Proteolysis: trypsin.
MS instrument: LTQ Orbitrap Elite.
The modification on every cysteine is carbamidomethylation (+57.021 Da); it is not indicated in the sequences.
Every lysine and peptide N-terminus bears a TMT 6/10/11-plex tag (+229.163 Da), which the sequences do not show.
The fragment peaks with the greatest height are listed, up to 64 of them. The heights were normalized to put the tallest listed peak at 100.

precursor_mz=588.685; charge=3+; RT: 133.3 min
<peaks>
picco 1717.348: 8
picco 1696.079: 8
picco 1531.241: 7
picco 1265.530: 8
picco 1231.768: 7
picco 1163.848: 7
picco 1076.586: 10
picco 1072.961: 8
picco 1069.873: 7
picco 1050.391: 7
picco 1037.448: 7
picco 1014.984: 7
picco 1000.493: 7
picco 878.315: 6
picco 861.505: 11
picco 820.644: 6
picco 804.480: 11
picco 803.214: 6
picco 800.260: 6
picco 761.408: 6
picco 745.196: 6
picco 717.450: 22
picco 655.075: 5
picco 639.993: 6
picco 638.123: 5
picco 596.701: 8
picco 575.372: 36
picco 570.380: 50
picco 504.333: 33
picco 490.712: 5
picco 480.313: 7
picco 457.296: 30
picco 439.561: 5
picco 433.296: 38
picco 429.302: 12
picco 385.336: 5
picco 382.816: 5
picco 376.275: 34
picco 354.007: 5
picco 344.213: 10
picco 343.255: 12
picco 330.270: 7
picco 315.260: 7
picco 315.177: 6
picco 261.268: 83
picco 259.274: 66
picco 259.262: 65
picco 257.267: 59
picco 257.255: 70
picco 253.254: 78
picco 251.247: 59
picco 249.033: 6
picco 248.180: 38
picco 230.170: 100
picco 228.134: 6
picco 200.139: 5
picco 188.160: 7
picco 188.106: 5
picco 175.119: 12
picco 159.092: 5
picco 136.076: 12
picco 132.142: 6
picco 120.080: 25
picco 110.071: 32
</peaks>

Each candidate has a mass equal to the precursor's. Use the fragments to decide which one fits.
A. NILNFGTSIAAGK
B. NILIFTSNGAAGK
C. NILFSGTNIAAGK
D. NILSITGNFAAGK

Choice C, NILFSGTNIAAGK.

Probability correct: 99%
Explained peaks:
cleaved tag	230.17
b3	570.38
y2	433.30
y4	575.37
y1	376.28
y3	504.33
b2	457.30
imm(F)	120.08
b4	717.45
a2	429.30
b6	861.51
b5	804.48
b8	1076.59
b1	344.21